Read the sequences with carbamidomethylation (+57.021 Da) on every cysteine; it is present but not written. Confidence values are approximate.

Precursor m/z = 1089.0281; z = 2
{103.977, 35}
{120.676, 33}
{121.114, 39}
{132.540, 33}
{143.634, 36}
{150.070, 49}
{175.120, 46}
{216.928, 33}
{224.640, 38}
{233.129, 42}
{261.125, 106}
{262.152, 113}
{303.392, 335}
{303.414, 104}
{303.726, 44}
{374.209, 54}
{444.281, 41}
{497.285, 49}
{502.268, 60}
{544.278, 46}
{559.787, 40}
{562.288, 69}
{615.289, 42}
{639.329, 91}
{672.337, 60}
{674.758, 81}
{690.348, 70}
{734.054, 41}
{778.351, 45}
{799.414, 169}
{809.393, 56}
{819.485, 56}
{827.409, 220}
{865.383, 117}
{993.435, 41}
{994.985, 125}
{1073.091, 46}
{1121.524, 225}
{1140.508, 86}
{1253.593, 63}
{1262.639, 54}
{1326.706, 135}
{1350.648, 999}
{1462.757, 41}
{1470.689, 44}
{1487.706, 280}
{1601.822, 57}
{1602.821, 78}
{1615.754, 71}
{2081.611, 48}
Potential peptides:
#1 TSPYLQHPIFQSYHSESR, 0.99
PTMs: none | Formula: C98H141N27O30 | Calculated monoisotopic mass: 2176.0338 Da | Mass error: +3.6 ppm | Bonds covered: 12 of 17 | Protein match: Glycine cleavage system P protein (Gldc, Q9VH09) | Protein positions: 492-509 | Protein's organism: Drosophila melanogaster | Neutral mass: 2176.042 Da | Residues whose order the peaks leave open: T1-S2, P3-L5, H14-E16
Fragment matches: [(175.120, "y1"), (233.129, "PY-CO internal"), (261.125, "PY internal"), (262.152, "y2"), (374.209, "PYL internal"), (502.268, "PYLQ internal"), (544.278, "b5-H2O"), (562.288, "b5"), (615.289, "y5"), (639.329, "PYLQH internal"), (672.337, "b6-H2O"), (690.348, "b6"), (778.351, "y6"), (799.414, "a7"), (809.393, "b7-H2O"), (827.409, "b7"), (865.383, "y7"), (993.435, "y8"), (994.985, "y16++"), (1140.508, "y9"), (1253.593, "y10"), (1350.648, "y11"), (1470.689, "y12-NH3"), (1487.706, "y12"), (1615.754, "y13")]

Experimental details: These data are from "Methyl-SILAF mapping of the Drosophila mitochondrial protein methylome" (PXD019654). Organism: Drosophila melanogaster. The peptides result from digestion with trypsin. Ion dissociation was performed by HCD.